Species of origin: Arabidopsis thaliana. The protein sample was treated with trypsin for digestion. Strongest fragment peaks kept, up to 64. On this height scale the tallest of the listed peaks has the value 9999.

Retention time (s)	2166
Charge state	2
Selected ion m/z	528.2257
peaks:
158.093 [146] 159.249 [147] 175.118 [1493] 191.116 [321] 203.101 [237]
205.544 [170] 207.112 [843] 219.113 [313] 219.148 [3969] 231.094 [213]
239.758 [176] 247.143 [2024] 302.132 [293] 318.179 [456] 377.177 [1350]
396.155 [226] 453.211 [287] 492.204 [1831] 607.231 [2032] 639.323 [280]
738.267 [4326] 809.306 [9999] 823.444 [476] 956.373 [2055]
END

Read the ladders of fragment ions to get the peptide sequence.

Precursor record: m/z 528.2257 | charge 2+ | neutral mass 1054.437 Da.

y series, read from the C-terminus, beginning at water plus a proton (19.018):
y1 175.118: +156.100 = R
y3 377.177: +202.059 = a gap (could be A + M, or C + V, or D + S, in either order)
y4 492.204: +115.027 = D
y5 607.231: +115.027 = D
y6 738.267: +131.036 = M
y7 809.306: +71.039 = A
y8 956.373: +147.067 = F
From the last y ion up to MH+: 99.07 = V

b ladder, starting at 1.007 for a proton, read from the N-terminus:
b2 247.143: +246.136 = a gap (could be F + V, in either order)
b3 318.179: +71.036 = A

These steps get as far as VFAMDD{202.059}R, leaving the gaps open.

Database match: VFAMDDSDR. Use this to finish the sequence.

SD weighs 202.059, for the gap of 202.059.
Its calculated mass is 1054.439 Da, and the precursor gives 1054.437.

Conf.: 0.99
Interpreted peaks:
y1 175.118
y3 377.177
y4 492.204
y5 607.231
y6 738.267
y7 809.306
y8 956.373
b2 247.143
b3 318.179
y1-17 158.093
y7-18^2+ 396.155
a2 219.148
internal-FA-28 191.116
internal-FA 219.113